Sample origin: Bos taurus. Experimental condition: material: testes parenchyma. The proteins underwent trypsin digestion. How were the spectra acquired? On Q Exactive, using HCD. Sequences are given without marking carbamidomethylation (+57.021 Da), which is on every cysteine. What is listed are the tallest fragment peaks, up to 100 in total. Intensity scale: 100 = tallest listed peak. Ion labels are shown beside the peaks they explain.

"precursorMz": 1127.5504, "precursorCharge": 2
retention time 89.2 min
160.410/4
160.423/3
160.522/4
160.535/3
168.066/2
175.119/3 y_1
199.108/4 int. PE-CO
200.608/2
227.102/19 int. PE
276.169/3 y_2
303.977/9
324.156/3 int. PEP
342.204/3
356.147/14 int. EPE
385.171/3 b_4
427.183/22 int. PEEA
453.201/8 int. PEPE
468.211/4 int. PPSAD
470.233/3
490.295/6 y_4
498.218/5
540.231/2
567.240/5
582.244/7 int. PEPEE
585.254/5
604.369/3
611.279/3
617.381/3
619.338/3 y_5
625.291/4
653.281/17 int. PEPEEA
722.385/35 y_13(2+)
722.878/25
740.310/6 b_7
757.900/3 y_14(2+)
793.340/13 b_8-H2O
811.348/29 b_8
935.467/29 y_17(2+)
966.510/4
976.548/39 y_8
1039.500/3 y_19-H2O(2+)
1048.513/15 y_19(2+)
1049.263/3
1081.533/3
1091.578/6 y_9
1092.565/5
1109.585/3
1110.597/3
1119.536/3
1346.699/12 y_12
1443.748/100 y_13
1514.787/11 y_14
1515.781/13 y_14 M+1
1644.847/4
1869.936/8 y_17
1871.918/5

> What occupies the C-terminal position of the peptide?
Arginine, i.e. R.

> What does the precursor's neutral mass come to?
The value is 2253.086 Da, the product of (m/z − 1.00728) and 2.

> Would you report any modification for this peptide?
None to report.

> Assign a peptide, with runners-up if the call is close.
{"ASPEPEEAPPSADPFLETLTR": "firm"}

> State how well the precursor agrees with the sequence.
Calculated m/z: 1127.5473; error: +2.7 ppm.

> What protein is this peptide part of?
Muellerian-inhibiting factor (AMH, P03972), residues 291 to 311.